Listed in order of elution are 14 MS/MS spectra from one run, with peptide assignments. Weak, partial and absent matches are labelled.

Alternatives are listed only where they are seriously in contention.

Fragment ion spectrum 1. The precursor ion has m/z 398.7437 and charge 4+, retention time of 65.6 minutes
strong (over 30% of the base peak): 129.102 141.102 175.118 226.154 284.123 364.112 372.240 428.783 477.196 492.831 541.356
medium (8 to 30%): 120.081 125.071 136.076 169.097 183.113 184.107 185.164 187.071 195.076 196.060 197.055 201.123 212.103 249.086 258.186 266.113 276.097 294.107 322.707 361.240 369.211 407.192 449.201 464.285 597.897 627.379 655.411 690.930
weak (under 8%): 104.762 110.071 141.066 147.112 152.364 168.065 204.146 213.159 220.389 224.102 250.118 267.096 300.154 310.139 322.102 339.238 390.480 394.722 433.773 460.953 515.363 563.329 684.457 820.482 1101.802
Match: NPADLPKLVEGLK(me3)R, fairly high, 85%
Stretches of unproven order: N1-P2, G11-K13
Peaks accounted for: 428.783 = y7++; 541.356 = y9++; 284.123 = int. PAD; 372.240 = y6++; 492.831 = y8++; 175.118 = y1; 258.186 = y4++; 322.707 = y5++; 361.240 = y9+++; 655.411 = y11++; 597.897 = y10++; 627.379 = y5-NH3; 690.930 = y12++; 184.107 = a2; 195.076 = b2-NH3; 212.103 = b2; 266.113 = b3-NH3; 339.238 = int. LPK; 460.953 = y12+++; 515.363 = y4; 300.154 = int. ADL

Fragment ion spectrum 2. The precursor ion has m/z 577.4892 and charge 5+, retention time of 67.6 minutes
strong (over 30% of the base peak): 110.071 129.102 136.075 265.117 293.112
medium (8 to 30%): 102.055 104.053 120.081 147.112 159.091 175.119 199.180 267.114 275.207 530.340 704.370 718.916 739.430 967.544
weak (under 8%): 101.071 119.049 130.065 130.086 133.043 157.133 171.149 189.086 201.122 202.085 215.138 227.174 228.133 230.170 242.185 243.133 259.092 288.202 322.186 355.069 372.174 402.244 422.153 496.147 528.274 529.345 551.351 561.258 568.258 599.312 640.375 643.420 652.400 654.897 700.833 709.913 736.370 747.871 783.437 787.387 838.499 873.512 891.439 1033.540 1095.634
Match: LREEAHNMGTIHMSEIC(cam)TELKNLR at M+1, medium, 80%; alternatively LREEAHN(deam)MGTIHMSEIC(cam)TELKNLR, very low, 5%
Deamidation and a 13C precursor both add about 1 Da.
Peaks accounted for, taking the likeliest candidate: 110.071 = Imm-H; 175.119 = y1; 104.053 = Imm-M; 530.340 = y4; 102.055 = Imm-E; 528.274 = b4; 643.420 = y5; 873.512 = y7; 599.312 = b5; 402.244 = y3; 133.043 = Imm-C(cam); 1033.540 = y8; 736.370 = b6; 561.258 = b10-H2O++; 288.202 = y2

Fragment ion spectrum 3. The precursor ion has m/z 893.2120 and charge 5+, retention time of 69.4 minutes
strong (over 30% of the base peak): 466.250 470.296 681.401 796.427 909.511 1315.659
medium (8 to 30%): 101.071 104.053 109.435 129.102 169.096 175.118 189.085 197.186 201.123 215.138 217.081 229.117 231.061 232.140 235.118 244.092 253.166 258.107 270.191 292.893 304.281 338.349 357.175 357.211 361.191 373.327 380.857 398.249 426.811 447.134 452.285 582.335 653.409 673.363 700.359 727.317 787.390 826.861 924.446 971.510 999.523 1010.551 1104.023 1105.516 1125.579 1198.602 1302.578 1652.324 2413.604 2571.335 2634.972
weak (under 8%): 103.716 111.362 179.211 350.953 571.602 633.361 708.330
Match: IRQPSVDLTDDDQTSSVPHSAISDIMSSDQETYSC(cam)KPHGR at M+2, low, 45%; alternatively IRQPSVDLTDDDQTSSVPHSAISDIMSSDQ(deam)ETYSC(cam)KPHGR at M+1, low, 40%
Deamidation and a 13C precursor both add about 1 Da.
Peaks accounted for, taking the likeliest candidate: 796.427 = b7; 909.511 = b8; 466.250 = y4; 681.401 = b6; 398.249 = b3; 101.071 = Imm-Q; 1105.516 = y9; 175.118 = y1; 582.335 = b5; 1010.551 = b9; 1125.579 = b10; 447.134 = int. TDDD; 270.191 = b2; 253.166 = b2-NH3; 232.140 = y2; 653.409 = a6; 104.053 = Imm-M

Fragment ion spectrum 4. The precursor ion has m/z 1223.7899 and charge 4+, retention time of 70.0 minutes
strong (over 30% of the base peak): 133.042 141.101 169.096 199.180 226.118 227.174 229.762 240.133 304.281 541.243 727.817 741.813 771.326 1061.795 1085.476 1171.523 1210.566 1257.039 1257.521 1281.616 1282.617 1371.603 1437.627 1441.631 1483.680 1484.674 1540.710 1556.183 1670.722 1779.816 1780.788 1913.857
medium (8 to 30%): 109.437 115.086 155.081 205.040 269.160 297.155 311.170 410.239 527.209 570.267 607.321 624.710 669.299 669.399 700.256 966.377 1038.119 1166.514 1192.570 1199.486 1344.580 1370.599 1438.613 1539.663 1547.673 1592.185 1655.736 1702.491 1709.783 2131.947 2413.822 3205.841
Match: DFTGDSDLQQQALHSGWKPHRDTHGVEAFQSGQNNYSC(cam)TQC(cam)GK, very low, 15%; alternatively NYMYEDFHELFQRLDFDNDGMVEADDLRSLM(ox)FC(cam)DFHDPK at M+1, very low, 5%; alternatively NYM(ox)YEDFHELFQRLDFDNDGMVEADDLRSLMFC(cam)DFHDPK at M+1, very low, 5%; alternatively NYMYEDFHELFQRLDFDNDGM(ox)VEADDLRSLMFC(cam)DFHDPK at M+1, very low, 5%
Peaks accounted for, taking the likeliest candidate: 133.042 = Imm-C(cam); 1539.663 = b14-NH3

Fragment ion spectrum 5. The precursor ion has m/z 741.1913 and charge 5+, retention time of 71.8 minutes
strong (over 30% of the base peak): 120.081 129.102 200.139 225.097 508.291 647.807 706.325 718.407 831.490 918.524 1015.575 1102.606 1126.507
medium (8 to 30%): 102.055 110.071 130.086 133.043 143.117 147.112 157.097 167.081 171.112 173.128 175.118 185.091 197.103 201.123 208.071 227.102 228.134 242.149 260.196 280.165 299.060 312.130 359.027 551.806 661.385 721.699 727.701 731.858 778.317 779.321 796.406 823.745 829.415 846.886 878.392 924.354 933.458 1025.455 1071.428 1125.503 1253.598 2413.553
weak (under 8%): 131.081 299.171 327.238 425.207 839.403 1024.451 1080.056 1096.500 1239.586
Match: SHSLSQHTATSSKKPAFNLSAFGTLSPSLGNSSILK at M+1, medium, 80%
Peaks accounted for: 1015.575 = y10; 225.097 = b2; 120.081 = Imm-F; 718.407 = y7; 918.524 = y9; 508.291 = y10++; 129.102 = y1-H2O; 831.490 = y8; 200.139 = int. NL-CO; 1102.606 = y11; 185.091 = int. SP; 228.134 = int. NL; 147.112 = y1; 157.097 = int. SP-CO; 110.071 = Imm-H; 171.112 = int. LG; 173.128 = int. SL-CO; 201.123 = int. SL; 130.086 = y1-NH3; 661.385 = y6; 260.196 = y2; 727.701 = b21+++; 143.117 = int. LG-CO; 167.081 = int. SP-H2O; 197.103 = a2; 551.806 = y11++; 312.130 = b3; 829.415 = b24+++

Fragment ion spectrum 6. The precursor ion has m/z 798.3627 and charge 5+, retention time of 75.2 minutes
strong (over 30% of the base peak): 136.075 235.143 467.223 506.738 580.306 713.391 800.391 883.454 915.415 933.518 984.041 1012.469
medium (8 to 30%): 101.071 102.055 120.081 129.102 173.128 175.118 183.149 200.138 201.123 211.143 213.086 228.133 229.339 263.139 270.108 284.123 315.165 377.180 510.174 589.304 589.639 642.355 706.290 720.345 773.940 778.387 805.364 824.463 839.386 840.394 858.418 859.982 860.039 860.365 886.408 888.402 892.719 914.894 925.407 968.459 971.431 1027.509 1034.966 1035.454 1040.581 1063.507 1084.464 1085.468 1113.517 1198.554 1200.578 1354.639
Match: LSRDAVKDFDC(cam)C(cam)C(cam)LSLQPC(cam)HDPVVTPDGYLYER at M+2, medium, 80%; alternatively LSRDAVKDFDC(cam)C(cam)C(cam)LSLQ(deam)PC(cam)HDPVVTPDGYLYER at M+1, very low, 10%
Deamidation and a 13C precursor both add about 1 Da.
Peaks accounted for, taking the likeliest candidate: 1012.469 = y8; 136.075 = Imm-Y; 800.391 = y6; 506.738 = y8++; 915.415 = y7; 580.306 = y4; 467.223 = y3; 510.174 = int. PC(cam)HD; 213.086 = int. DP; 175.118 = y1; 642.355 = b6; 201.123 = b2; 925.407 = b23+++; 263.139 = b5-H2O++; 720.345 = y18+++; 270.108 = int. PDG; 120.081 = Imm-F; 173.128 = a2; 101.071 = Imm-Q; 1034.966 = b17++; 102.055 = Imm-E; 860.039 = b21+++; 1113.517 = y9; 840.394 = y21+++

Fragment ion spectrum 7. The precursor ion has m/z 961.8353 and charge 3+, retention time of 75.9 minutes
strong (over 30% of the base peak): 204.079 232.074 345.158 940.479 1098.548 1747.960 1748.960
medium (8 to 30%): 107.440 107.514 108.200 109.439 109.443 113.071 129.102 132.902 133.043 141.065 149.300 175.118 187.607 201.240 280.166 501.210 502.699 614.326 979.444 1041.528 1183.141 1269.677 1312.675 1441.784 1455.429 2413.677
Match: C(cam)ALSSPSLAFTPPIKTLGTPTQPGSTPR at M+1, fairly high, 90%
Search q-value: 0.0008; Stretches of unproven order: C1-A2, S4-T11, P12-K15, T16-L17, P20-Q22, P23-P27
Peaks accounted for: 232.074 = b2; 345.158 = b3; 204.079 = a2; 1748.960 = y17 isotope; 1747.960 = y17; 1098.548 = y11; 940.479 = y9; 133.043 = a1; 614.326 = y6; 1312.675 = y13; 501.210 = b5-H2O; 1269.677 = y25++; 1041.528 = y10; 175.118 = y1

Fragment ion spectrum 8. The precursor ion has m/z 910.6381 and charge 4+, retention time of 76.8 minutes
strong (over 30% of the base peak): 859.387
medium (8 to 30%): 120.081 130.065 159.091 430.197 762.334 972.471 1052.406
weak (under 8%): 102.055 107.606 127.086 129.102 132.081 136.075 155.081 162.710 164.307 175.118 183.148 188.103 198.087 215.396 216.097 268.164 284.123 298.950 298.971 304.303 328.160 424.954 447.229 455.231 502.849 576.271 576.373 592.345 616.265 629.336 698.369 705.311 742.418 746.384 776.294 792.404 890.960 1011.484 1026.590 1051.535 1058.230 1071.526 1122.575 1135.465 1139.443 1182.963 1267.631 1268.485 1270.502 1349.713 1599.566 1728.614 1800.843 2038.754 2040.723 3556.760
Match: TNREDC(cam)FESESEDEFYKQSWVLPGEEANSR at M+1, fairly high, 85%; alternatively TNREDC(cam)FESESEDEFYKQ(deam)SWVLPGEEANSR, very low, 10%
Deamidation and a 13C precursor both add about 1 Da.
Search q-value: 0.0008; Stretches of unproven order: T1-N2, R3-D5, F7-E8, S11-D13, F15-Y16, K17-V21, A27-S29
Peaks accounted for, taking the likeliest candidate: 859.387 = y8; 159.091 = Imm-W; 120.081 = Imm-F; 762.334 = y7; 430.197 = y8++; 1052.406 = b8; 972.471 = y9; 616.265 = b5; 1268.485 = b10; 576.271 = y5; 705.311 = y6; 447.229 = y4; 1728.614 = b14; 216.097 = b2; 136.075 = Imm-Y; 188.103 = a2; 2038.754 = b16; 102.055 = Imm-E; 1139.443 = b9; 155.081 = int. PG; 175.118 = y1; 284.123 = int. PGE; 1599.566 = b13; 127.086 = int. PG-CO; 1182.963 = b19-NH3++; 198.087 = b2-H2O; 776.294 = b6; 1011.484 = y17-H2O++; 268.164 = int. LPG

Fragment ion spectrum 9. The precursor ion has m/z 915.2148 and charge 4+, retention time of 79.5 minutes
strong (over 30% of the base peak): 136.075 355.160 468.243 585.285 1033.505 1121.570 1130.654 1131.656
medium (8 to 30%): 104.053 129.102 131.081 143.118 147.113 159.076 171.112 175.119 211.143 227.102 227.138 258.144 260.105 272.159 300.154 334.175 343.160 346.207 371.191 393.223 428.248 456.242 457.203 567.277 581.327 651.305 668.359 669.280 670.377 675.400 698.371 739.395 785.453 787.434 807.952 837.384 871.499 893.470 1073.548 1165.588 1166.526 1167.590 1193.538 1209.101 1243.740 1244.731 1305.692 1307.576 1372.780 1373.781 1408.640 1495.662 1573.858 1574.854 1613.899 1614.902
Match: SAIPEQIISSTLSSPSSN(deam)APDPC(cam)AKETVLSALKEK at M+1, medium, 65%; alternatively SAIPEQIISSTLSSPSSNAPDPC(cam)AKETVLSALKEK at M+2, very low, 25%
Deamidation and a 13C precursor both add about 1 Da.
Peaks accounted for, taking the likeliest candidate: 787.434 = y14++; 129.102 = y1-H2O; 159.076 = b2; 272.159 = b3; 1574.854 = y14 isotope; 893.470 = y16++; 1573.858 = y14; 739.395 = b7; 1165.588 = y22++; 1209.101 = y23++; 1073.548 = y20++; 258.144 = y2-H2O; 147.113 = y1; 131.081 = a2; 675.400 = y6

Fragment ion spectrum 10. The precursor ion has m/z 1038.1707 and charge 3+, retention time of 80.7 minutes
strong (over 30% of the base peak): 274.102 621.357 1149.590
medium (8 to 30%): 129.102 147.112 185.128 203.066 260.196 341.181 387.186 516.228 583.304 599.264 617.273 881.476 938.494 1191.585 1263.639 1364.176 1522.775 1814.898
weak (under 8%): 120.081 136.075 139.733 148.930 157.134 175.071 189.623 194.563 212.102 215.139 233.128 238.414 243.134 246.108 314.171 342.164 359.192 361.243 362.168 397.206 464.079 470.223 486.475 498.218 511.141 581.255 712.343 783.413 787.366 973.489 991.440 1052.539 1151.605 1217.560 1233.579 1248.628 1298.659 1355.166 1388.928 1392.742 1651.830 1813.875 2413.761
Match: SDALETLGFLNHYQMKNPNGPYPYTLK at M+1, fairly high, 90%
Stretches of unproven order: S1-D2, G8-H12, Y13-Q14, M15-K16, P21-Y22, P23-Y24
Peaks accounted for: 274.102 = b3; 1149.590 = y10; 621.357 = y5; 203.066 = b2; 1263.639 = y11; 387.186 = b4; 938.494 = y8; 129.102 = y1-H2O; 1191.585 = y20++; 881.476 = y7; 599.264 = b6-H2O; 147.112 = y1; 260.196 = y2; 1522.775 = y13; 516.228 = b5; 185.128 = int. AL; 617.273 = b6; 246.108 = a3; 361.243 = y3; 498.218 = b5-H2O; 1052.539 = y9; 359.192 = a4; 212.102 = int. NP; 1813.875 = y15; 243.134 = int. LE; 136.075 = Imm-Y; 362.168 = int. PYT; 314.171 = int. ALE; 712.343 = b7-H2O; 157.134 = int. AL-CO; 175.071 = a2; 215.139 = int. TL; 120.081 = Imm-F

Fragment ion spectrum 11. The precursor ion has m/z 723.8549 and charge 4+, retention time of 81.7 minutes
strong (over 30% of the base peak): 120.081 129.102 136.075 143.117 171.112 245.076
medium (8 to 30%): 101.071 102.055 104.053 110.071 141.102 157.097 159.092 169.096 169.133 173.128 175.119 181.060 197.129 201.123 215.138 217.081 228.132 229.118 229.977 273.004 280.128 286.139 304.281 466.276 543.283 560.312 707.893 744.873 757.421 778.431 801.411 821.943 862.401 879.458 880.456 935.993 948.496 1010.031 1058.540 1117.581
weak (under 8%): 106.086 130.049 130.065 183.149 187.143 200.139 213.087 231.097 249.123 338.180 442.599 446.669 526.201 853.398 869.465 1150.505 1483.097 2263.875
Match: GLDEDETNFLDEVSRQQELIEKQR at M+1, medium, 65%; alternatively GLDEDETN(deam)FLDEVSRQQELIEKQR, very low, 25%
Deamidation and a 13C precursor both add about 1 Da.
Peaks accounted for, taking the likeliest candidate: 143.117 = a2; 120.081 = Imm-F; 171.112 = b2; 102.055 = Imm-E; 175.119 = y1; 286.139 = b3; 935.993 = y15++; 101.071 = Imm-Q; 560.312 = y4; 757.421 = y12++; 543.283 = y4-NH3; 879.458 = y14++; 821.943 = y13++; 707.893 = y11++

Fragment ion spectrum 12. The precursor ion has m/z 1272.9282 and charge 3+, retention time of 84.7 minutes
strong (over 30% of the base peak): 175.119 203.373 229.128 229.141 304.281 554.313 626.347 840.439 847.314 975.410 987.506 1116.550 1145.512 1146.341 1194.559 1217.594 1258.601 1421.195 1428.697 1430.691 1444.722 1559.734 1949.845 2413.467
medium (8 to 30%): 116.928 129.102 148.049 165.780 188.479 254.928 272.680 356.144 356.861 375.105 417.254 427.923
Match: MGGEDDELKGLLGLPEEETELDN(deam)LTEFNTAHNKR at M+1, medium, 80%; alternatively MGGEDDELKGLLGLPEEETELDNLTEFNTAHNKR at M+2, very low, 5%
Deamidation and a 13C precursor both add about 1 Da.
Peaks accounted for, taking the likeliest candidate: 1217.594 = y10; 987.506 = y8; 1194.559 = y20++; 1258.601 = b12; 1428.697 = b14; 554.313 = y4; 175.119 = y1; 1116.550 = y9; 1145.512 = b11; 840.439 = y7; 975.410 = b9; 1421.195 = y25++; 847.314 = b8; 356.144 = int. PEE; 417.254 = y3

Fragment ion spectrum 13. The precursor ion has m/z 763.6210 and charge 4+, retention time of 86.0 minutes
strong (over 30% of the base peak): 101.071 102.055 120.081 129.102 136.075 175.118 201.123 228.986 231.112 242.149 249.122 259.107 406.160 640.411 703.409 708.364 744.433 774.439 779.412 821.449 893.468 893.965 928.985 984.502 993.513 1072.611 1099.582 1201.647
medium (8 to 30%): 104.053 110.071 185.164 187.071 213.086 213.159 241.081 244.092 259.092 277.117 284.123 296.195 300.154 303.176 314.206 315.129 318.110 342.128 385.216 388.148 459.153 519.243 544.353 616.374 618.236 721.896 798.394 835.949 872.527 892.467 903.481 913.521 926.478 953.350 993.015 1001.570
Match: EFEETMDALQADIDQLEAEKAELKQR at M+1, high, 98%
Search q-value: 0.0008; Stretches of unproven order: E1-F2, E4-A8, Q15-L16, A21-E22, L23-K24
Peaks accounted for: 928.985 = y16++; 249.122 = a2; 102.055 = a1; 120.081 = Imm-F; 175.118 = y1; 893.965 = y15++ isotope; 101.071 = Imm-Q; 984.502 = y17-NH3++; 893.468 = y15++; 993.513 = y17++ isotope; 779.412 = y13++; 744.433 = y6; 259.107 = b2-H2O; 1072.611 = y9; 1201.647 = y10; 242.149 = int. LQ; 406.160 = b3; 244.092 = int. DQ; 259.092 = int. EE; 993.015 = y17++; 104.053 = Imm-M; 241.081 = int. EE-H2O; 721.896 = y12++; 872.527 = y7; 953.350 = b8; 388.148 = b3-H2O; 618.236 = b5-H2O; 277.117 = b2; 318.110 = int. MDA; 1001.570 = y8; 315.129 = int. QAD; 835.949 = y14++; 187.071 = int. DA; 544.353 = y4; 300.154 = int. DAL; 303.176 = y2

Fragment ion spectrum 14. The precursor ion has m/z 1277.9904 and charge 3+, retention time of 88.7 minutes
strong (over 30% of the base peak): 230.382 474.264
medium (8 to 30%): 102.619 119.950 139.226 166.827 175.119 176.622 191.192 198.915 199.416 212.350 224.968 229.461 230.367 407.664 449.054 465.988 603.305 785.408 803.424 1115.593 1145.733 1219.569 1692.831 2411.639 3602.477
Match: IASAQTNVSALETQVAAAVQALADDYLAQLSLEPTTR at M+2, low, 45%; alternatively IASAQTNVSALETQVAAAVQ(deam)ALADDYLAQLSLEPTTR at M+1, very low, 5%; alternatively IASAQTNVSALETQ(deam)VAAAVQALADDYLAQLSLEPTTR at M+1, very low, 5%
Deamidation and a 13C precursor both add about 1 Da.
Peaks accounted for, taking the likeliest candidate: 474.264 = y4; 603.305 = y5; 1115.593 = y10; 785.408 = b8; 1692.831 = y15; 803.424 = y7; 175.119 = y1

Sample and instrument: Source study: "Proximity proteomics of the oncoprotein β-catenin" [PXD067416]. The sample was sourced from Homo sapiens. Sample details: strain: HEK293T; material: cells, streptavidin pull-down of biotinylated proteins; treatment: biotin; dose: 500 µM biotin; time: 3 h biotin labelling; medium: DMEM with 10% fetal bovine serum. Enzymatic digestion was performed using trypsin. Instrument = LTQ Orbitrap Velos; fragmentation = HCD.